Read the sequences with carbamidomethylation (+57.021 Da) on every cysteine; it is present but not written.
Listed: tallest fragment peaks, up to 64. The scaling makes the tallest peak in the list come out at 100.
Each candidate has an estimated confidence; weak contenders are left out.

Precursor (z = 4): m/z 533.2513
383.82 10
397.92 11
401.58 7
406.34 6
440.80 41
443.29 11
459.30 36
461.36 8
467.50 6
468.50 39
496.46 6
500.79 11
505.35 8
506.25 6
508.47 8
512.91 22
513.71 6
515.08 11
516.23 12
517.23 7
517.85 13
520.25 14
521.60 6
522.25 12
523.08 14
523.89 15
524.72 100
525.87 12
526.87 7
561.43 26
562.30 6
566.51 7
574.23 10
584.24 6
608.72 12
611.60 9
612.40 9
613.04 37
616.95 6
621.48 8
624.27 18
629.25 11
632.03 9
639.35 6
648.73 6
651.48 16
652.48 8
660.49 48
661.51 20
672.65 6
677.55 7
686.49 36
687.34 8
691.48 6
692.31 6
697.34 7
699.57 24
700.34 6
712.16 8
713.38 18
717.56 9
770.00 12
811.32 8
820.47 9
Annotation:
  440.80 y11+++
  443.29 y3+
  505.35 b9++
  561.43 y9++
  574.23 y4+
  660.49 y11++
  697.34 b6+
  717.56 y12++
  811.32 b7+
What it could be: {"LEHLGM(ox)NPTAEAYLMMHR": "99%"}
Modifications: oxidation on M6 | Backbone bonds with an ion: 5 of 17 | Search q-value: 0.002 | Observed mass: 2128.976 Da

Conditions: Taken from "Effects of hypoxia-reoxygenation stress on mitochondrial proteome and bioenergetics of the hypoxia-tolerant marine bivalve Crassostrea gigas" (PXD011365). The biological source of the sample is Magallana gigas. Sample conditions: material: gill mitochondria; extract: phosphoprotein-enriched mitochondrial proteins. The peptides result from digestion with trypsin. Fragments were measured at unit resolution, so match them within 0.5 m/z.